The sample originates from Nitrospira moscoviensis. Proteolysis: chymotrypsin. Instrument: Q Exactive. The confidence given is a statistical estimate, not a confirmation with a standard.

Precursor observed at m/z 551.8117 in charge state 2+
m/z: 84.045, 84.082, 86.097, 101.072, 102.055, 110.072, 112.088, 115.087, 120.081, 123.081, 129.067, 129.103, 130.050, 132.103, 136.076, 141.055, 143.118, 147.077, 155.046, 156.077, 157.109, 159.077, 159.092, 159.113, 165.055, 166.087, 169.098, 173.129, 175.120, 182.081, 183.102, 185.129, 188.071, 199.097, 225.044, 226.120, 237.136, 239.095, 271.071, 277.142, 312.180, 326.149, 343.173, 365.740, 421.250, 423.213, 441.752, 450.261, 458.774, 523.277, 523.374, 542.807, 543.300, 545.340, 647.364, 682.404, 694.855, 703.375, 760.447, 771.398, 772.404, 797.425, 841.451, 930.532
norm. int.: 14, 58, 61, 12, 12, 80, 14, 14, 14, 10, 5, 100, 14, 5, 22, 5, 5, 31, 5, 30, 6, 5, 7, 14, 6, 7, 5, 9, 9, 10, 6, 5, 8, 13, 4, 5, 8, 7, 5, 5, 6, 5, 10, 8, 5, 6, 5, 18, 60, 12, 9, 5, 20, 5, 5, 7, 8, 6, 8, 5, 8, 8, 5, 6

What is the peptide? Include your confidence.
ADRLKTRGW
Assignment confidence: 95%

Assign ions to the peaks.
647.36: y5, 760.45: y6 +L, 458.77: y7^2+ +R, 343.17: b3 +ADR, 421.25: b7^2+, 450.26: y7-NH3^2+, 326.15: b3-NH3, 159.08: a2, 542.81: prec-H2O^2+, 543.30: prec-NH3^2+, 84.08: immonium K-NH3, 86.10: immonium L/I, 112.09: immonium R-NH3, 159.09: immonium W

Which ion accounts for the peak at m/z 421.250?
The peak at m/z 421.250 belongs to b7^2+, i.e. the first 7 residues (ADRLKTR), charge 2+.